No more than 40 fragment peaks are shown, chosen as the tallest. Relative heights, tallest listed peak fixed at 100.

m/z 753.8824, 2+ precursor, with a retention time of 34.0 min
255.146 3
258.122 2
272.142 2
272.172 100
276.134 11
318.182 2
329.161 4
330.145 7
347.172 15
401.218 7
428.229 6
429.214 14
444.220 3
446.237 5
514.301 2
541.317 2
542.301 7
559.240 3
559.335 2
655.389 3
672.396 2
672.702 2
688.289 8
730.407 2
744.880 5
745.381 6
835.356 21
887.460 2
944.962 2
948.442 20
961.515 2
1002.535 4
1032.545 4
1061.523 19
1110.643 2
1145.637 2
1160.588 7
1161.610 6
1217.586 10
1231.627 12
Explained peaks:
y2 +PR	272.172
y4 +GD	444.220
y5 +D	559.240
y6 +E	688.289
y7 +F	835.356
y8 +L	948.442
y9 +L	1061.523
y10 +V	1160.588
y11 +A	1231.627
b2 +QF	276.134
b3 +A	347.172
b4 +V	446.237
b6 +LL	672.396
y2-NH3	255.146
b2-H2O	258.122
b3-H2O	329.161
b3-NH3	330.145
b4-H2O	428.229
b4-NH3	429.214
b5-H2O	541.317
b5-NH3	542.301
b6-NH3	655.389
b11-H2O	1217.586
p-H2O++	744.880
p-NH3++	745.381
int FAV	318.182
Ranked matches:
- QFAVLLFEDGDPR (near certain, 99%)
Modifications: none
Theoretical neutral mass: 1505.7514 Da
Bonds covered: 9 of 12
Protein match: DUF6484 domain-containing protein (MXAN_2094, Q1DAK1)
Location: 71-83
Protein's organism: Myxococcus xanthus
Order taken from the database: Q1-F2, G10-D11, P12-R13

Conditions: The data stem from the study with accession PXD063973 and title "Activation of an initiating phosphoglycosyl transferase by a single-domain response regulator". Biological source: Myxococcus xanthus DK 1622. Protein digestion was performed with trypsin. The fragmentation method was HCD, and the measurements were made on Orbitrap Exploris 480.